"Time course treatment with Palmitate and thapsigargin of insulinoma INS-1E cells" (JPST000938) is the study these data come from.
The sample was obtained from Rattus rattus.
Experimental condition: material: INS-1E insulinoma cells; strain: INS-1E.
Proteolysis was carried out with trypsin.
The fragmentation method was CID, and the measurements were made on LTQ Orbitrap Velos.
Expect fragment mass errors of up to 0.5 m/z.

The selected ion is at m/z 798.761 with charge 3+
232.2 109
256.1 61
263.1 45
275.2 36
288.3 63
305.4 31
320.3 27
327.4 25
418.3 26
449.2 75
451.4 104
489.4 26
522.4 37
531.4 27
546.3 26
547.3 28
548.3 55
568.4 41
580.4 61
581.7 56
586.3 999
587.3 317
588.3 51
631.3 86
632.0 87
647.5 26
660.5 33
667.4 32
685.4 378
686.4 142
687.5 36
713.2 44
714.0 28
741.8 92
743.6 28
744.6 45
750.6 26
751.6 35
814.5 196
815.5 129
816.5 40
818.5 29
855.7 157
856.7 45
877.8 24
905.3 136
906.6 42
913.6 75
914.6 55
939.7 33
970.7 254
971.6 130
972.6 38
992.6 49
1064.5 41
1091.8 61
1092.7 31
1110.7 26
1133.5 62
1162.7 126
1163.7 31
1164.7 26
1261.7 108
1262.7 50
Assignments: y(2) = 232.2 | b(1) = 418.3 | y(5) = 489.4 | b(2) = 531.4 | y(6)-H2O = 568.4 | y(6) = 586.3 | y(6) iso1 = 587.3 | b(9)^2+ or a(3) = 631.3 | y(7)-H2O = 667.4 | y(7) = 685.4 | y(7) iso1 = 686.4 | b(10)^2+ = 713.2 | b(11)^2+ = 741.8 | y(8) = 814.5 | y(8) iso1 = 815.5 | b(13)^2+ = 855.7 | b(14)^2+ = 905.3 | y(9) = 913.6 | y(9) iso1 = 914.6 | y(10) = 970.7 | y(10) iso1 = 971.6 | b(6) = 992.6 | b(7) = 1091.8 | b(7) iso1 = 1092.7 | b(19)^2+ = 1110.7 | y(11) = 1133.5 | b(8) = 1162.7 | b(8) iso1 = 1163.7 | b(9) = 1261.7 | b(9) iso1 = 1262.7
Proposed peptides: {"[+304.2054]-LLQM[+15.9949]ADVAVYGVEVPGAEGR": "very strong, 99%"}
Mods: an iTRAQ 8-plex tag on the N-terminus and oxidation on M4 | Elemental formula: C98[13C]7H172N27[15N]O33S | Calculated mass: 2393.2568 Da | Intensity explained: 73% | Backbone bonds with an ion: 14 of 19 | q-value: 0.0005 | Source protein: Arachidonate--CoA ligase (Slc27a4, A6JTS4) | Residues: 528-547 | Precursor neutral mass: 2393.261 Da | Residues whose order the peaks leave open: Q3-D6, G16-E18